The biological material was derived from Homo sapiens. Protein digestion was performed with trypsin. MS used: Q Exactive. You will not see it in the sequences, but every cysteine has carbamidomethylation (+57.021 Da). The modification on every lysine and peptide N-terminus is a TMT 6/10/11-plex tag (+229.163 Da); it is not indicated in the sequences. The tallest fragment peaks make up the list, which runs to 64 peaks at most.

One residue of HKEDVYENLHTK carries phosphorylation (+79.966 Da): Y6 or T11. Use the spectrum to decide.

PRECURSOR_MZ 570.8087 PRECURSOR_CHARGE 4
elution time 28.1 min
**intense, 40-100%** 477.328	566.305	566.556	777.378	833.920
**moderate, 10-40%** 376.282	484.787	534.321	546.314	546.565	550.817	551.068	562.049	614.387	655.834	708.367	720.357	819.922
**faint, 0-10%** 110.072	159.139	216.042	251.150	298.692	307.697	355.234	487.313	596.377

There is a fit between y2 at 477.328, b8²⁺ at 777.378 and b9²⁺ at 833.920 and Y6, and none between y2 at 477.328, b8²⁺ at 777.378 and b9²⁺ at 833.920 and T11. Y6 is the modified position, so the peptide reads HKEDVY[Phospho]ENLHTK.

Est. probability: 99%
Fragment ions:
- y1, 376.282
- y2, 477.328
- y3, 614.387
- y3²⁺, 307.697
- b4²⁺, 484.787
- b5²⁺, 534.321
- b6²⁺, 655.834
- b7²⁺, 720.357
- b8²⁺, 777.378
- b9²⁺, 833.920
- y3-H2O, 596.377
- y3-H2O²⁺, 298.692
- y4-H2O²⁺, 355.234
- p-H3PO4⁴⁺, 546.314
- p-H2O⁴⁺, 566.305
- p-NH3⁴⁺, 566.556
- int(LH), 251.150
- int(KE), 487.313
- immonium H, 110.072
- immonium Y(ph), 216.042
- p-H3PO4⁴⁺ 13C, 546.565